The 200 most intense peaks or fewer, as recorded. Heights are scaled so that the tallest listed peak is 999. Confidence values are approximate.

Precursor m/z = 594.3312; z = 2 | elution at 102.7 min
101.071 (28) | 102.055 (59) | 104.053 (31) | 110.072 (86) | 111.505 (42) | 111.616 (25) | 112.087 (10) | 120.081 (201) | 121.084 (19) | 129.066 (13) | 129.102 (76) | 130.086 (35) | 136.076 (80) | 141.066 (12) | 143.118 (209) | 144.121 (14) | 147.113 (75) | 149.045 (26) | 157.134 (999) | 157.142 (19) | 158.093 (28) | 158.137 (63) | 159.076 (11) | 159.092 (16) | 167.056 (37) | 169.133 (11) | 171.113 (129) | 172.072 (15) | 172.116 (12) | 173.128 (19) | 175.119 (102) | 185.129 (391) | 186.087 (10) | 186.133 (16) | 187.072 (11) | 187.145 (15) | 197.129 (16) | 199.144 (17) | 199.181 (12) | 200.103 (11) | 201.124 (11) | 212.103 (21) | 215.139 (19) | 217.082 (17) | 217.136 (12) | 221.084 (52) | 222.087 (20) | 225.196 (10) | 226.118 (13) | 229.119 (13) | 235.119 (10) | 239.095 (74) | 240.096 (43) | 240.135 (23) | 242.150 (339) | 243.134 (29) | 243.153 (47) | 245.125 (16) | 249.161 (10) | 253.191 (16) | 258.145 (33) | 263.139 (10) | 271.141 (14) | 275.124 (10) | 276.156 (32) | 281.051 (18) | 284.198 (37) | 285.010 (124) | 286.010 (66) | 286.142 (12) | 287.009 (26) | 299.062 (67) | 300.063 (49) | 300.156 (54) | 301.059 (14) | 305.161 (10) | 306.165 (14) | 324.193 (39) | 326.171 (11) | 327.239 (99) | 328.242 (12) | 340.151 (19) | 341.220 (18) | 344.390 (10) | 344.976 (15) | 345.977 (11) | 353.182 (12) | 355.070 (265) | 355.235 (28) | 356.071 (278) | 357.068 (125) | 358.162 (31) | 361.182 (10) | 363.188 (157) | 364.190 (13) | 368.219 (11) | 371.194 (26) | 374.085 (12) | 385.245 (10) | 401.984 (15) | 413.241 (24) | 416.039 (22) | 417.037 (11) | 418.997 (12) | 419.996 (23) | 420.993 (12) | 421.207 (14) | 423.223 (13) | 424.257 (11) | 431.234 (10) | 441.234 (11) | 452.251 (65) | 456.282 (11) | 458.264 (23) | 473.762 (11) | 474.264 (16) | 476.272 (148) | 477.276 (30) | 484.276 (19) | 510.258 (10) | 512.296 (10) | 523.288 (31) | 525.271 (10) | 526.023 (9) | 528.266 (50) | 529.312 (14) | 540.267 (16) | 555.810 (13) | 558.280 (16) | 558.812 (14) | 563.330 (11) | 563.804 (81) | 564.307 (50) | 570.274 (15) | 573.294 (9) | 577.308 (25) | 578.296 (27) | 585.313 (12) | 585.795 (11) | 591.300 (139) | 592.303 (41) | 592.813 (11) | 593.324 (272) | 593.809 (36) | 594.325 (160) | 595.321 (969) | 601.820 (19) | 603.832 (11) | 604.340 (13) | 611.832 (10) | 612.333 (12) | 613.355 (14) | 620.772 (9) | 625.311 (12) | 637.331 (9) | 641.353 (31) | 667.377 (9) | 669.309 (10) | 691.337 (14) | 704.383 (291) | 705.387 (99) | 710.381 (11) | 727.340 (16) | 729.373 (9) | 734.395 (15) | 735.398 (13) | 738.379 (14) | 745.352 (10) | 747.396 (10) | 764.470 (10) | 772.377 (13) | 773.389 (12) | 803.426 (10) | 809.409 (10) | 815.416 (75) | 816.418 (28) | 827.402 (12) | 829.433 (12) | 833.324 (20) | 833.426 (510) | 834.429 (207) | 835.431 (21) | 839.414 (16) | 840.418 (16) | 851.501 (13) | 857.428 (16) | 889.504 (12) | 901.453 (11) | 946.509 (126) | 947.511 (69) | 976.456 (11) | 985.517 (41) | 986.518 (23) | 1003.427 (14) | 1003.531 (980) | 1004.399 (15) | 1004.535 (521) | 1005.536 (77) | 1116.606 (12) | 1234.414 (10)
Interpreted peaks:
- y(1), 147.113
- y(2), 276.156
- y(3), 363.188
- y(4), 476.272
- y(5), 591.300
- y(6), 704.383
- y(7), 833.426
- y(8), 946.509
- y(8)^2+, 473.762
- y(9), 1003.531
- y(10), 1116.606
- y(10)^2+, 558.812
- b(2), 185.129
- b(3), 242.150
- b(4), 355.235
- b(5), 484.276
- y(1)-H2O, 129.102
- y(1)-NH3, 130.086
- y(2)-H2O, 258.145
- y(4)-H2O, 458.264
- y(5)-H2O, 573.294
- y(7)-H2O, 815.416
- y(9)-H2O, 985.517
- a(2), 157.134
- a(4), 327.239
- a(5), 456.282
- LG-CO internal, 143.118
- LG internal, 171.113
- LS-CO internal, 173.128
- LS internal, 201.124
- LE-CO internal, 215.139
- SE internal, 217.082
- LD internal, 229.119
- LE internal, 243.134
- LGL internal, 284.198
- GLE internal, 300.156
- ELD-H2O internal, 340.151
- ELD internal, 358.162
- LGLE internal, 413.241
- immonium E, 102.055
- LG-CO internal M+1, 144.121
- a(2) M+1, 158.137
- LG internal M+1, 172.116
- b(2) M+1, 186.133
- b(3) M+1, 243.153
- a(4) M+1, 328.242
- y(3) M+1, 364.190
- y(4) M+1, 477.276
- y(5) M+1, 592.303
- y(6) M+1, 705.387
- y(7)-H2O M+1, 816.418
- y(7) M+1, 834.429
- y(7) M+2, 835.431
- y(8) M+1, 947.511
- y(9)-H2O M+1, 986.518
- y(9) M+1, 1004.535
- y(9) M+2, 1005.536
Potential peptides:
1. ALGLELDLSEK | 0.99
Modified residues: none | Elemental formula: C52H90N12O19 | Theoretical neutral mass: 1186.6445 Da | Matched intensity: 57% | Stretches of unproven order: none

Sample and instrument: Sample conditions: organism: Phelipanche ramosa; material: seeds. The protease here was trypsin. These are HCD spectra acquired on Orbitrap Exploris 240.